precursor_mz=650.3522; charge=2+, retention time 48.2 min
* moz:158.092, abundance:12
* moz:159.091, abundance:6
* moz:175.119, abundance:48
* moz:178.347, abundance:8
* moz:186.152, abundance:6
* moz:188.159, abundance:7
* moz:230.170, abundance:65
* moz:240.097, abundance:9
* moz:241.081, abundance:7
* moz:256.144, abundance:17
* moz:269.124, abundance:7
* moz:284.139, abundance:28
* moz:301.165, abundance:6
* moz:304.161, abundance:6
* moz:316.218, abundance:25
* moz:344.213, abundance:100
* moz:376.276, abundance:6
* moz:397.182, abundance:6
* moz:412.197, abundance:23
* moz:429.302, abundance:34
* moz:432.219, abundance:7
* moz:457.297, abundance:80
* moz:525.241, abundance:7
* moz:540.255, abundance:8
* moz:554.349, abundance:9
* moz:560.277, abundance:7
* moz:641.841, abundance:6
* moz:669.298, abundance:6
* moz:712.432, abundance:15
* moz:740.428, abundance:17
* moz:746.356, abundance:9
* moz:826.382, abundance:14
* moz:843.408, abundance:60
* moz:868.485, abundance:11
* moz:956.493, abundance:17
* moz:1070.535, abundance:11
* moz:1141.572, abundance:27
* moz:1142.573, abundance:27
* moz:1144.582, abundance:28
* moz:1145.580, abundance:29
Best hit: [TMT6plex]-NLPWQQER, 99%
Mods: a TMT 6/10/11-plex tag on the N-terminus | Formula: C55[13C]4H91N16[15N]O16 | Calculated monoisotopic mass: 1298.6934 Da | Precursor error: -2.8 ppm | Matched intensity: 77% | Bond coverage: 7 of 7 | Source protein: Transport and Golgi organization protein 1 homolog (MIA3, Q5JRA6) | Taxon: Homo sapiens
Peak labels: y_1-NH3 (158.092) | imm. W (159.091) | y_1 (175.119) | intact tag (230.170) | int. PW-CO (256.144) | int. PW (284.139) | y_2 (304.161) | a_1 (316.218) | b_1 (344.213) | int. PWQ (412.197) | a_2 (429.302) | y_3 (432.219) | b_2 (457.297) | int. PWQQ (540.255) | b_3 (554.349) | y_4 (560.277) | precursor-NH3++ (641.841) | int. PWQQE (669.298) | a_4 (712.432) | b_4 (740.428) | y_5 (746.356) | y_6-NH3 (826.382) | y_6 (843.408) | b_5 (868.485) | y_7 (956.493)

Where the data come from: Species listed for the study: Homo sapiens and Mus musculus. Recorded for this sample: material: patient-derived xenograft tumor; clinical group: ER-positive breast cancer; fraction: 04. The peptides come from proteins digested with trypsin. These are HCD spectra acquired on LTQ Orbitrap.